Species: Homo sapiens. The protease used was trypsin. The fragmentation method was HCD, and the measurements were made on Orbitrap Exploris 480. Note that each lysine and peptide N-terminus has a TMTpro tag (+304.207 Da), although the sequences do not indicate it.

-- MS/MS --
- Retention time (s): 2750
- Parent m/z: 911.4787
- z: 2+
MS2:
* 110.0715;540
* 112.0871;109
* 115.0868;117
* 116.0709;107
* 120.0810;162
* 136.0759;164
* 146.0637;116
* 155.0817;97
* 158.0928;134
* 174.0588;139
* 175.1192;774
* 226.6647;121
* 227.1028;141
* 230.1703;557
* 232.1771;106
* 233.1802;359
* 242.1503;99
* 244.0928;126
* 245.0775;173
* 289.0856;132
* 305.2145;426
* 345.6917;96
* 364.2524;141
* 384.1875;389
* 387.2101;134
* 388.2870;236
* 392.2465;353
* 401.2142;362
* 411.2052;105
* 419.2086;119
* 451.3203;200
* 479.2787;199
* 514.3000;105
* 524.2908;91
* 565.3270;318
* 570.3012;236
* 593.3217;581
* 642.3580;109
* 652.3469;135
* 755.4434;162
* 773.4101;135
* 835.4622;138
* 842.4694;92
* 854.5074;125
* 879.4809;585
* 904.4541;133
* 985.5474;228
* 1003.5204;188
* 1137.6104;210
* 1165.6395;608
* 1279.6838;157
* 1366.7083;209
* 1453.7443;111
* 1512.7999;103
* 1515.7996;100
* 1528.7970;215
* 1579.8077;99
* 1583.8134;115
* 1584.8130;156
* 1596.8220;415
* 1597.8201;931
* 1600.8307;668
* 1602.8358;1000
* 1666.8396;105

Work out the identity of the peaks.
y1 +R 175.12
y3 +PE 401.21
y4 +L 514.30
y5 +Q 642.36
y6 +L 755.44
y7 +V 854.51
y8 +M 985.55
b1 +S 392.25
b2 +S 479.28
b3 +N 593.32
y1-NH3 158.09
y3-NH3 384.19
y10-CH4SO 1165.64
y11-CH4SO 1279.68
y12-CH4SO 1366.71
b5-CH4SO 773.41
b6-CH4SO 904.45
b7-CH4SO 1003.52
a1 364.25
a3 565.33
p-CH4SO^2+ 879.48
immonium R-NH3 112.09
cleaved tag 305.21

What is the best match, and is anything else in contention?
#1 SSNPM(ox)MVLQLPER (prob. 0.95)

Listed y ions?
y1, y3, y4, y5, y6, y7 and y8.

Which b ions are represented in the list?
b1, b2 and b3.

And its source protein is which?
mRNA export factor RAE1 (RAE1, P78406), residues 160 to 172.